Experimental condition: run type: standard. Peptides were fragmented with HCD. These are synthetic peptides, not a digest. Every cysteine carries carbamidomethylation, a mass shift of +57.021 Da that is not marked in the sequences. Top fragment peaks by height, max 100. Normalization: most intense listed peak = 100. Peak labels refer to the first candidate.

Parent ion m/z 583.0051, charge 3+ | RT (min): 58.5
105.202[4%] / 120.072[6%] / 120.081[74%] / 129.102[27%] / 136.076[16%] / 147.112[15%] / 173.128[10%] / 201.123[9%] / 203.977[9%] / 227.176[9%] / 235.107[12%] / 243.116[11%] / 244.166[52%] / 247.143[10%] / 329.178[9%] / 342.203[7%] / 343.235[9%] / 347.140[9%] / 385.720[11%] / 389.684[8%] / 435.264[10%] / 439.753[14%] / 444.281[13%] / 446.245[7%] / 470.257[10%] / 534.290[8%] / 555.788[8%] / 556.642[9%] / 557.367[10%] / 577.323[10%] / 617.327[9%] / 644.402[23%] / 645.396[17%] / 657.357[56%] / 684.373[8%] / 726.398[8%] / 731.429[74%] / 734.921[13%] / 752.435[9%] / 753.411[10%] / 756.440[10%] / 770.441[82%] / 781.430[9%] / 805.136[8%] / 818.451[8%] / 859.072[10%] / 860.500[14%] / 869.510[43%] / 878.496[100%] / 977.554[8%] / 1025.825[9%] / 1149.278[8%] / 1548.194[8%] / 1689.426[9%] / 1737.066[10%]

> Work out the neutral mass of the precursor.
The m/z less the proton mass (1.00728), all multiplied by 3, is 1745.993 Da.

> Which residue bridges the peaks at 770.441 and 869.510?
The interval measures 99.069 and matches valine (V), residue mass 99.068.

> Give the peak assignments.
120.081 → immonium F
129.102 → y1-H2O
147.112 → y1
173.128 → internal SI-CO
201.123 → internal SI
235.107 → internal FS
244.166 → y2
247.143 → internal VF
329.178 → b6++
342.203 → internal LDI
343.235 → y3
385.720 → b7++
435.264 → b8++
439.753 → y8++
444.281 → y4
557.367 → y5
577.323 → precursor-NH3+++
644.402 → y6
657.357 → b6
731.429 → y7
752.435 → b14++
753.411 → b7-NH3
770.441 → b7
860.500 → y8-H2O
869.510 → b8
878.496 → y8
977.554 → y9

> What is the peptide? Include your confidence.
NKSVLDIVFSSITVPK
Chance of being right: 0.99